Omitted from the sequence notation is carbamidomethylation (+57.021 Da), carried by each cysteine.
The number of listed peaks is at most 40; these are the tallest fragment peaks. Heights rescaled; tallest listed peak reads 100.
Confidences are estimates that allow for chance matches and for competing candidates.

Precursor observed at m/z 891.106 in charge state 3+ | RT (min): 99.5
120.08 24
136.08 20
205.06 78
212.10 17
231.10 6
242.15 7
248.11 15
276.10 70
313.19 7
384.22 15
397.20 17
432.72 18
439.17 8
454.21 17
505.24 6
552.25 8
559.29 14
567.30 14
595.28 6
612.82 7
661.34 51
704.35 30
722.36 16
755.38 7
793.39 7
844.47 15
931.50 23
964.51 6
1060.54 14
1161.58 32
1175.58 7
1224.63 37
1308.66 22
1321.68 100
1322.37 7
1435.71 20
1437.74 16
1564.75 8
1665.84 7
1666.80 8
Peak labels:
y3: 454.21
y4: 567.30
y5: 704.35
y7: 964.51
y9: 1224.63
y9^2: 612.82
y10: 1321.68
y10^2: 661.34
y11: 1435.71
y12: 1564.75
y13: 1665.84
y19^2: 1060.54
b2: 205.06
b3: 276.10
b4: 439.17
b5: 552.25
b7: 722.36
b8: 793.39
b3-CH4SO: 212.10
b6-CH4SO: 559.29
a3: 248.11
internal-TE: 231.10
internal-AVA: 242.15
internal-AVAA: 313.19
internal-PPYF: 505.24
Imm-F: 120.08
Imm-Y: 136.08
Candidate: M[Oxidation]GAYLAVAAAATENPPYFIHLCFK, 0.99
PTMs: oxidation on M1
Molecular formula: C124H183N29O33S2
Calculated monoisotopic mass: 2670.2975 Da
Share of listed intensity explained: 76%
Backbone bonds with an ion: 15 of 23
Precursor neutral mass: 2670.296 Da

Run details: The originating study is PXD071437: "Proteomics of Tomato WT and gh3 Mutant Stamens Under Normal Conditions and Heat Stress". Species sampled: Solanum lycopersicum. Sample details: strain: Micro-Tom; material: stamens from 10 mm floral buds. Protein cleavage by trypsin. These spectra were measured on Q Exactive.